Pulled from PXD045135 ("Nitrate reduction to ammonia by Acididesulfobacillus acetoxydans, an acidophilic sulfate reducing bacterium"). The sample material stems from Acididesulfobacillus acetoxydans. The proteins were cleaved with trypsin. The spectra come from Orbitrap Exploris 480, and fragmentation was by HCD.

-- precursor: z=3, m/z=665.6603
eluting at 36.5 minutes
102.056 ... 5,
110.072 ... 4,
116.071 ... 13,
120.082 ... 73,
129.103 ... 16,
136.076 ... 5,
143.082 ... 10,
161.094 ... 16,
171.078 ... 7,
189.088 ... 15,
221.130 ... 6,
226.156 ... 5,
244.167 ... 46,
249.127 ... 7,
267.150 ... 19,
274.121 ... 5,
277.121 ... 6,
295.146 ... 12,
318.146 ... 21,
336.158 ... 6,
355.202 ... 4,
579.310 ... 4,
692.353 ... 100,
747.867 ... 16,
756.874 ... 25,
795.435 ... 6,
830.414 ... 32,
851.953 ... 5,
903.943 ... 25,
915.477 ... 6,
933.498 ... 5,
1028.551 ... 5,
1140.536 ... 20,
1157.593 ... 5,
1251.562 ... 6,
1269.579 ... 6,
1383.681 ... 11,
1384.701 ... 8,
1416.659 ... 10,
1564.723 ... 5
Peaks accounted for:
244.167,y2 +PK
915.477,y7
1028.551,y8 +L
1157.593,y9 +E
579.310,y9++
1383.681,y11 +PE
692.353,y11++
756.874,y12++ +E
830.414,y13++ +F
903.943,y14++ +F
189.088,b2 +ST
336.158,b3 +F
129.103,y1-H2O
226.156,y2-H2O
355.202,y3-H2O
747.867,y12-H2O++
171.078,b2-H2O
318.146,b3-H2O
161.094,a2
221.130,internal-TF-CO
249.127,internal-TF
267.150,internal-FF-CO
277.121,internal-FE
295.146,internal-FF
102.056,imm. E
120.082,imm. F
Best candidate: STFFEPEELWREAEPK
Probability: 0.99
Modified residues: none; Monoisotopic mass: 1993.9422 Da; Precursor mass error: +8.5 ppm; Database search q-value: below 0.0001; Source protein: Aldolase-type TIM barrel (DEACI_4111, A0A8S0W5L8); Measured neutral mass: 1993.959 Da; Residues the ladder does not order: S1-T2, P6-E7, W10-E14, P15-K16